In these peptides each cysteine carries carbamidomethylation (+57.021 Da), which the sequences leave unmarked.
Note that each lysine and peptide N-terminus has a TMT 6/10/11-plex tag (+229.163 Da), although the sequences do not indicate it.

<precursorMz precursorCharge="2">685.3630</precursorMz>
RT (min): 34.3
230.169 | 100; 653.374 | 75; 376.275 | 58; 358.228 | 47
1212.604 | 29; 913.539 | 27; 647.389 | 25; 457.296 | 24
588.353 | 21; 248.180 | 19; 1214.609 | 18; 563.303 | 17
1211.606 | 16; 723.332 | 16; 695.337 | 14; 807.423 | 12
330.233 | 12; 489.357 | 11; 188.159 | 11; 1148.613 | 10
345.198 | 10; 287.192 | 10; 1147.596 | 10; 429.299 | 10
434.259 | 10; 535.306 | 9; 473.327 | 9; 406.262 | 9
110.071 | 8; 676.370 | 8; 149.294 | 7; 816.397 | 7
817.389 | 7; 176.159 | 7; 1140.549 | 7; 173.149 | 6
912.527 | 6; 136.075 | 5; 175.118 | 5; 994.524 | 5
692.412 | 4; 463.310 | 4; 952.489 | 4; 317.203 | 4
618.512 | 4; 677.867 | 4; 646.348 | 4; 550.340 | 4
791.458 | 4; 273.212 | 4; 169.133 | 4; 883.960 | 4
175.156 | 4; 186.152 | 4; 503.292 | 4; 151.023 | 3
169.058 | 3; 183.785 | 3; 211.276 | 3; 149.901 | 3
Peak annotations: 376.275: y1, 463.310: y2, 550.340: y3, 647.389: y4, 807.423: y5, 287.192: b1, 434.259: b2, 563.303: b3, 723.332: b4, 406.262: a2, 535.306: a3, 695.337: a4, 230.169: cleaved tag
Assignment: GFECPSSK (prob. 99%)
Mods: only the fixed ones | Monoisotopic mass: 1368.7113 Da | Intensity explained: 36% | Backbone bonds with an ion: 7 of 7 | Protein: Cell division cycle-associated protein 2 (Cdca2, Q14B71) | Neutral mass: 1368.711 Da

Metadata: The study covers Homo sapiens and Mus musculus. Sample details: method: TMT isobaric labelling, high pH reversed-phase fractionation, nanoLC-MS/MS DDA; fraction: fraction 11. Peptides were produced with trypsin as the protease. Fragmentation technique: HCD.